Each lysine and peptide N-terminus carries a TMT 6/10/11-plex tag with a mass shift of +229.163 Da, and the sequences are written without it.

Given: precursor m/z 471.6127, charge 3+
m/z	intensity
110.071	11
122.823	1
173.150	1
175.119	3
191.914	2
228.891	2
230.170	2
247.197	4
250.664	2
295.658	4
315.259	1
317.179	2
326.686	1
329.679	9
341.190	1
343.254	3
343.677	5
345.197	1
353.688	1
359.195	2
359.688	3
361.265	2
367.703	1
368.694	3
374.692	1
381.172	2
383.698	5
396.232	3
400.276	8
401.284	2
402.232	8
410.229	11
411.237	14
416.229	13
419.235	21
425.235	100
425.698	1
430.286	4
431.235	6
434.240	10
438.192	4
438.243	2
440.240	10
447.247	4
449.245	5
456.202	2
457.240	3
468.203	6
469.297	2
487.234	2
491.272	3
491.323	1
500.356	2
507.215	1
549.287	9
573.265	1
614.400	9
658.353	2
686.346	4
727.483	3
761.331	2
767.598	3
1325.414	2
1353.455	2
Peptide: DFGHINVILR - 0.90
Mods: only the fixed ones; Elemental formula: C62[13C]4H106N17[15N]O16; Precursor mass error: +1.7 ppm; Share of listed intensity explained: 15%; Cleavages seen: 7 of 9; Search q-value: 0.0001; Neutral mass: 1411.816 Da; Residues whose order the peaks leave open: F2-G3
What each peak is:
- imm H, 110.071
- y1, 175.119
- whole tag, 230.170
- b4++, 343.677
- b1, 345.197
- y3, 401.284
- b6++, 457.240
- y4, 500.356
- b3, 549.287
- y5, 614.400
- a4, 658.353
- b4, 686.346
- y6, 727.483

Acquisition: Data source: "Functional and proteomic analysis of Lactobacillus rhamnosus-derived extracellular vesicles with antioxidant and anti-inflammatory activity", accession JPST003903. Material from Lacticaseibacillus rhamnosus was analysed. Sample conditions: strain: BS-Pro-8 (KCTC 15876BP); material: bacterial vesicles (extracellular vesicles and cell-derived vesicles, pooled); method: TMT 6-plex, nano-LC C18, Orbitrap Exploris 480; tmt channels: extracellular vesicles and cell-derived vesicles. Digestion: trypsin. Fragmentation type: HCD.